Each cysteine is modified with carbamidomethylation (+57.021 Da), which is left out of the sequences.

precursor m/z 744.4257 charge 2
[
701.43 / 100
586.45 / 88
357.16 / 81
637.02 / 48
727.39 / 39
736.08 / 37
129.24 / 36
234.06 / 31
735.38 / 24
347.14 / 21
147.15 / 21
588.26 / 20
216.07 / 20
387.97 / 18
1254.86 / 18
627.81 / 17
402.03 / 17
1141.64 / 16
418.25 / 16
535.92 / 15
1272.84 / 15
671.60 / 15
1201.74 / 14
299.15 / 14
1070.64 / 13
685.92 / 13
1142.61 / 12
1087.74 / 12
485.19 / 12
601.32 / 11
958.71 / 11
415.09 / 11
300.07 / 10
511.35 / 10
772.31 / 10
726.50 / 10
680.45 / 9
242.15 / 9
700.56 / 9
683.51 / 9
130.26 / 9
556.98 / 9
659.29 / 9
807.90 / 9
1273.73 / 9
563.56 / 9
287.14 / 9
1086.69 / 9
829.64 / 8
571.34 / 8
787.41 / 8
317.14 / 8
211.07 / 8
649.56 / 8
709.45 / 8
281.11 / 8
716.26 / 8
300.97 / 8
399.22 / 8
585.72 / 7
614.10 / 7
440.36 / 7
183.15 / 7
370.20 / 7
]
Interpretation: SKADQEKLGIALSK
Probability correct: 99%
Mods: none | Share of listed intensity explained: 49% | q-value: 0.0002 | Organism: Methylorubrum extorquens | Neutral mass: 1486.837 Da
Fragment matches: y1 at 147.15, y2 at 234.06, y3 at 347.14, y4 at 418.25, y6 at 588.26, y7 at 701.43, y8 at 829.64, y9 at 958.71, y10 at 1086.69, y11 at 1201.74, y11^2 at 601.32, y12 at 1272.84, y12^2 at 637.02, b2 at 216.07, b3 at 287.14, b4 at 402.03, b6 at 659.29, b7 at 787.41, b10 at 1070.64, b11 at 1141.64, b13^2 at 671.60, y1-H2O at 129.24, y7-H2O at 683.51, y6-NH3 or b11^2 at 571.34, b12^2 or y12-H2O^2 at 627.81, precursor-H2O^2 at 735.38, b11 isotope at 1142.61, y12 isotope at 1273.73

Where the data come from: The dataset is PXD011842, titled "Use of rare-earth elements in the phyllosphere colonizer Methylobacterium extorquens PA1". Source species: Methylorubrum extorquens PA1. Sample conditions: strain: PA1; material: bacterial cells. Protease used: trypsin. Acquired on Orbitrap Fusion with HCD. The fragment scans are low resolution (about ±0.5 m/z).